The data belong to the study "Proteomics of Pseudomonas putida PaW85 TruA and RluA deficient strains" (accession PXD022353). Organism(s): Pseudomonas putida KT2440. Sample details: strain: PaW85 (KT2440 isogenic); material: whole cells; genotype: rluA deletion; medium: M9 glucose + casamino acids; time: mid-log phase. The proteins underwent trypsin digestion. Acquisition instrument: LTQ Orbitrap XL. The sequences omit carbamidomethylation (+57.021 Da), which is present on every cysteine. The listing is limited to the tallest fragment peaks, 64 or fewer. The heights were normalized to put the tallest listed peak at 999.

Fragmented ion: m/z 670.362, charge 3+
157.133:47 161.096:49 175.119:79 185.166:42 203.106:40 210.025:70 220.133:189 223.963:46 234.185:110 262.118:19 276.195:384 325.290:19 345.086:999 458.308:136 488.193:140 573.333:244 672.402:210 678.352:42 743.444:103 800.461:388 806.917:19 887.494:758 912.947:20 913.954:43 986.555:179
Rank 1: FNSFVVESLVSGAVDALVR
Reliability: 99%
Monoisotopic mass: 2008.0629 Da | Explained intensity: 48% | Bonds covered: 9 of 18 | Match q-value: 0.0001 | Source protein: 6,7-dimethyl-8-ribityllumazine synthase (ribH, Q88QH6) | Taxon: Pseudomonas putida | Measured neutral mass: 2008.064 Da | Residues the ladder does not order: F1-N2, S3-L9, A16-V18
Identified fragments:
157.133 47 n/a
161.096 49 n/a
175.119 79 y1
185.166 42 n/a
203.106 40 n/a
210.025 70 n/a
220.133 189 n/a
223.963 46 n/a
234.185 110 n/a
262.118 19 b2
276.195 384 n/a
325.290 19 n/a
345.086 999 n/a
458.308 136 y4
488.193 140 n/a
573.333 244 y5
672.402 210 y6
678.352 42 n/a
743.444 103 y7
800.461 388 y8
806.917 19 n/a
887.494 758 y9
912.947 20 n/a
913.954 43 n/a
986.555 179 y10